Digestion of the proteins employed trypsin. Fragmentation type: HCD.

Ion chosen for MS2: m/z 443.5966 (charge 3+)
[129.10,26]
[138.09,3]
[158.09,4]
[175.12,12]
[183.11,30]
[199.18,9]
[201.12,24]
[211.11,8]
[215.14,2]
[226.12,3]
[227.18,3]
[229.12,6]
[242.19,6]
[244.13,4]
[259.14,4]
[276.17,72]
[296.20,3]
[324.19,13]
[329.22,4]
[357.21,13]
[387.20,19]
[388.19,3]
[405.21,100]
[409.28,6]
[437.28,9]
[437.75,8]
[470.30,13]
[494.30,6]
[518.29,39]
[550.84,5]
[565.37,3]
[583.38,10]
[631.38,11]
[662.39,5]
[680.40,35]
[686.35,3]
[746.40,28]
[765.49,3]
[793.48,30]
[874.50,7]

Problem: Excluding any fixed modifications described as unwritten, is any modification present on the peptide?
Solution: No.

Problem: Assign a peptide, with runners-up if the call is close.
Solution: {"EVLLKDLLETR": 0.99}

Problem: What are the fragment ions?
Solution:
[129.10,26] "n/a"
[138.09,3] "n/a"
[158.09,4] "y1-NH3"
[175.12,12] "y1"
[183.11,30] "n/a"
[199.18,9] "internal LL-CO"
[201.12,24] "a2"
[211.11,8] "b2-H2O"
[215.14,2] "n/a"
[226.12,3] "n/a"
[227.18,3] "internal LL"
[229.12,6] "b2"
[242.19,6] "internal LK"
[244.13,4] "internal KD"
[259.14,4] "y2-NH3"
[276.17,72] "y2"
[296.20,3] "n/a"
[324.19,13] "b3-H2O"
[329.22,4] "n/a"
[357.21,13] "internal LKD"
[387.20,19] "y3-H2O"
[388.19,3] "n/a"
[405.21,100] "y3"
[409.28,6] "n/a"
[437.28,9] "b4-H2O"
[437.75,8] "y7^2"
[470.30,13] "internal LLKD"
[494.30,6] "y8^2"
[518.29,39] "y4"
[550.84,5] "y9^2"
[565.37,3] "b5-H2O"
[583.38,10] "b5"
[631.38,11] "y5"
[662.39,5] "n/a"
[680.40,35] "b6-H2O"
[686.35,3] "n/a"
[746.40,28] "y6"
[765.49,3] "n/a"
[793.48,30] "b7-H2O"
[874.50,7] "y7"